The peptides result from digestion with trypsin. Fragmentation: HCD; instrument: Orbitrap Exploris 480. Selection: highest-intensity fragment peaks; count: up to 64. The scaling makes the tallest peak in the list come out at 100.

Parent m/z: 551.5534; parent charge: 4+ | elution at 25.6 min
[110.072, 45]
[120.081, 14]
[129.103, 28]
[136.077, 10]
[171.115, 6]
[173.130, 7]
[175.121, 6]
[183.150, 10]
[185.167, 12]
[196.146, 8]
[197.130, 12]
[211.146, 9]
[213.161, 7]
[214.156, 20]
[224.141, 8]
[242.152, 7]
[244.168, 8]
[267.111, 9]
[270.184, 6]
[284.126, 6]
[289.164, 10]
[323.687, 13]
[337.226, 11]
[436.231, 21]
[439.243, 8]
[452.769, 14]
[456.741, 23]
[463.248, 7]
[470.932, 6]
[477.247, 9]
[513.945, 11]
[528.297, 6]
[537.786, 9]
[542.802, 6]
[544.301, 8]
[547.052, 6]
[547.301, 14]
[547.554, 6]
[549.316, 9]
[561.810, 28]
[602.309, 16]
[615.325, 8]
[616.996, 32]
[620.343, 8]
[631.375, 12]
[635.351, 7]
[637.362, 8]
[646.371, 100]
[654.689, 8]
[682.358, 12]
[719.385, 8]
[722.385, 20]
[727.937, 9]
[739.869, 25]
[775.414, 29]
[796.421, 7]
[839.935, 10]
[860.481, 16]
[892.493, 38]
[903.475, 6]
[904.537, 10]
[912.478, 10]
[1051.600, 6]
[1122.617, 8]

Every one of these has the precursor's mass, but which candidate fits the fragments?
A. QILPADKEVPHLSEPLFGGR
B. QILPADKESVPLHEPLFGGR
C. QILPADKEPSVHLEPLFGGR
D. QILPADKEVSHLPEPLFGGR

B.

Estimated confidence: 99%
Assignments: 646.371: y6 | 110.072: imm. H | 616.996: y17^3+ | 775.414: y7 | 561.810: y10^2+ | 456.741: y8^2+ | 436.231: y4 | 214.156: a2 | 120.081: imm. F | 547.301: p-NH3^4+ | 323.687: y6^2+ | 197.130: int(VP) | 337.226: b3-H2O | 183.150: int(LP-CO) | 912.478: y8 | 289.164: y3 | 549.316: y5 | 267.111: int(HE) | 211.146: int(LP) | 477.247: int(PLHE) | 224.141: b2-H2O | 620.343: b6-H2O | 654.689: y18^3+ | 439.243: b8-H2O^2+ | 1122.617: y10 | 637.362: b12-H2O^2+ | 719.385: y13^2+ | 242.152: b2 | 547.554: p-NH3^4+ isotope | 284.126: int(PAD) | 547.052: p-H2O^4+ | 175.121: y1